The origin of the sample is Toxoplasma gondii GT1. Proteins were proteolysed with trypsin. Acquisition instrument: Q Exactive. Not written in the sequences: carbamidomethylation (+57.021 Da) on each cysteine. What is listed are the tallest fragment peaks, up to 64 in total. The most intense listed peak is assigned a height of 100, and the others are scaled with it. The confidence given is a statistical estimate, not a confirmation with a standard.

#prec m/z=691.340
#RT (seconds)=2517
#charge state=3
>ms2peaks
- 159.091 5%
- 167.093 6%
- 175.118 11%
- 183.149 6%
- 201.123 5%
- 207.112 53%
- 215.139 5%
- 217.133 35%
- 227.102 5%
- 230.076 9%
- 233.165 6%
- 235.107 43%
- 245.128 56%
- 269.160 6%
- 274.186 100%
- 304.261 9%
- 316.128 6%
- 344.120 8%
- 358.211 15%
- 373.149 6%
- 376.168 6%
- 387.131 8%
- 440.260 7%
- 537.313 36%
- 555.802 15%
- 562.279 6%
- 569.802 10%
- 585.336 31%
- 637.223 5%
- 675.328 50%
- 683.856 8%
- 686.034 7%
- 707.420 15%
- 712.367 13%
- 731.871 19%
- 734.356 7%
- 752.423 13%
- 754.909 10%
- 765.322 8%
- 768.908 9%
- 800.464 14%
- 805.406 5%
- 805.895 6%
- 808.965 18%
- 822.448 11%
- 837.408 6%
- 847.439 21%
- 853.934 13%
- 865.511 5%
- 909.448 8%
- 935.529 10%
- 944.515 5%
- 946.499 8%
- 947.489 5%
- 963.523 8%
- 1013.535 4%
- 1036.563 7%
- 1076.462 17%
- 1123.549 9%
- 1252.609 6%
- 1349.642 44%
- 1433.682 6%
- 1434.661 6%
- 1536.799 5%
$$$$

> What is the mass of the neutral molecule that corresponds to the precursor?
2070.998 Da, i.e. (m/z − 1.00728) × 3.

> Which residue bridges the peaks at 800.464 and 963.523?
They sit 163.059 apart, and that matches tyrosine (Y) (residue mass 163.063).

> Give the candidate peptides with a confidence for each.
AYMPFLPECYSKPVDVR, probability 0.99

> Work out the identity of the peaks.
175.118 y1 +R, 274.186 y2 +V, 585.336 y5 +PVD, 800.464 y7 +SK, 963.523 y8 +Y, 1123.549 y9 +C, 562.279 y9^2, 1252.609 y10 +E, 1349.642 y11 +P, 675.328 y11^2, 731.871 y12^2 +L, 805.406 y13^2 +F, 853.934 y14^2 +P, 235.107 b2 +AY, 946.499 y8-NH3, 207.112 a2, 217.133 int(PF-CO), 227.102 int(PE), 245.128 int(PF), 358.211 int(PFL), 376.168 int(MPF), 387.131 int(PEC), 637.223 int(PECYS), 765.322 int(PECYSK)

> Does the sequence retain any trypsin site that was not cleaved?
Zero.